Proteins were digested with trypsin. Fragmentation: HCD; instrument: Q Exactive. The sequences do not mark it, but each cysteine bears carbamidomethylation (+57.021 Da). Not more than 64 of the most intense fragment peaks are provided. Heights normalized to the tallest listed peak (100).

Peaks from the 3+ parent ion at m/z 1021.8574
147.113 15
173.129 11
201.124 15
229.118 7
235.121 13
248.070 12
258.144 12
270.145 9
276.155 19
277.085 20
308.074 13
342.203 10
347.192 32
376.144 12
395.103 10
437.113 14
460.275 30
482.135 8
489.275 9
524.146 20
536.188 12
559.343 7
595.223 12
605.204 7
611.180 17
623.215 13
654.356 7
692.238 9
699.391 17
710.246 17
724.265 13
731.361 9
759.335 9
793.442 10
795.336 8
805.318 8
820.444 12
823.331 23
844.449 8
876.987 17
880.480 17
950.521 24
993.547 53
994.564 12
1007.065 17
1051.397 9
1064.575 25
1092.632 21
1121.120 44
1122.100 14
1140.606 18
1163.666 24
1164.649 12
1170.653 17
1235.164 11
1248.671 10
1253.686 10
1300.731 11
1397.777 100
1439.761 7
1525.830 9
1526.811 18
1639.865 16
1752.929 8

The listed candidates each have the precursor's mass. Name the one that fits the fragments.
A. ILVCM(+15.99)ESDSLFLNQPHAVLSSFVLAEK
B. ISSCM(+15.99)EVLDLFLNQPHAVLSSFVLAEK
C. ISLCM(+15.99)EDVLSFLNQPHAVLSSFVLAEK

Choice B, ISSCM(+15.99)EVLDLFLNQPHAVLSSFVLAEK.

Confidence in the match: 99%
Labelled peaks:
y1 147.113
a2 173.129
b2 201.124
int(EV) 229.118
int(SC) 248.070
y2-H2O 258.144
b3-H2O 270.145
y2 276.155
int(M(+15.99)E) 277.085
int(CM(+15.99)) 308.074
int(EVL) 342.203
y3 347.192
int(SCM(+15.99)) 395.103
int(CM(+15.99)E) 437.113
y4 460.275
int(SSCM(+15.99)) 482.135
int(SCM(+15.99)E) 524.146
int(CM(+15.99)EV) 536.188
y5 559.343
b5 595.223
y13++ 699.391
b6 724.265
b7-CH4SO 759.335
y7 793.442
a7 795.336
b7-H2O 805.318
y15++ 820.444
b7 823.331
y16++ 876.987
y8 880.480
y17++ 950.521
y9 993.547
y18++ 1007.065
y19++ 1064.575
y10 1092.632
y20++ 1121.120
y11 1163.666
y21++ 1170.653
y22++ 1235.164
y12 1300.731
y13 1397.777
y14 1525.830
y15 1639.865